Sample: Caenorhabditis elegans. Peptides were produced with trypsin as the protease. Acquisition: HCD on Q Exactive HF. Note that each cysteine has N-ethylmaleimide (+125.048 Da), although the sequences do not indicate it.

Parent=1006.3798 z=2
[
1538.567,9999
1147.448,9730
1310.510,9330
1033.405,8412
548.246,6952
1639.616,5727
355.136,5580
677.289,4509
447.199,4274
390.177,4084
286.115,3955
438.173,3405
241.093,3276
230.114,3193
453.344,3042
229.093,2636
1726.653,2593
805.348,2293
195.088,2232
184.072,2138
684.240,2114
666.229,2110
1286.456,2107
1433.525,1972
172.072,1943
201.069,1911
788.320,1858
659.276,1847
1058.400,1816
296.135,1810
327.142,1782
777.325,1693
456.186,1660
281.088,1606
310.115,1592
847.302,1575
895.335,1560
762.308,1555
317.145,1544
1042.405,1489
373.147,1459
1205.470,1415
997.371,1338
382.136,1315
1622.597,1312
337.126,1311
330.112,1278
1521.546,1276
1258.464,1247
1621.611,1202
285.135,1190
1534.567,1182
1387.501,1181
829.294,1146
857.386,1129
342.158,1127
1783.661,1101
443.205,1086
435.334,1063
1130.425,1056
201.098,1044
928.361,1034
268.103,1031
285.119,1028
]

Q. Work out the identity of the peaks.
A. b3 at 172.072, int(GH) at 195.088, a4 at 201.098, b4 at 229.093, b5-H2O at 268.103, int(HF) at 285.135, b5 at 286.115, int(TGH) at 296.135, int(TC) at 330.112, int(GHF) at 342.158, b6-H2O at 355.136, b6 at 373.147, y3 at 390.177, int(TGHF) at 443.205, y4 at 447.199, b7-H2O at 456.186, y5 at 548.246, y6-H2O at 659.276, y6 at 677.289, b8-H2O at 684.240, y7-NH3 at 788.320, y7 at 805.348, b9-H2O at 847.302, parent-H2O++ at 997.371, y8 at 1033.405, y9-NH3 at 1130.425, y9 at 1147.448, y10 at 1310.510, y11-NH3 at 1521.546, y11 at 1538.567, y12-H2O at 1621.611, b15 at 1622.597, y12 at 1639.616, y13 at 1726.653, y14 at 1783.661

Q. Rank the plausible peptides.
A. GGGGGSTCYNCQETGHFS
Confidence in the match: very strong, 99%

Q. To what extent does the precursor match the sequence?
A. The calculated m/z comes out at 1006.3809, for an error of -1.1 ppm.

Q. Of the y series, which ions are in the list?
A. y3, y4, y5, y6, y7, y8, y9, y10, y11, y12, y13 and y14.

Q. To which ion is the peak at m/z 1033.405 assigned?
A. The peak at m/z 1033.405 comes from y8, that is, the last 8 residues (CQETGHFS), charge 1+.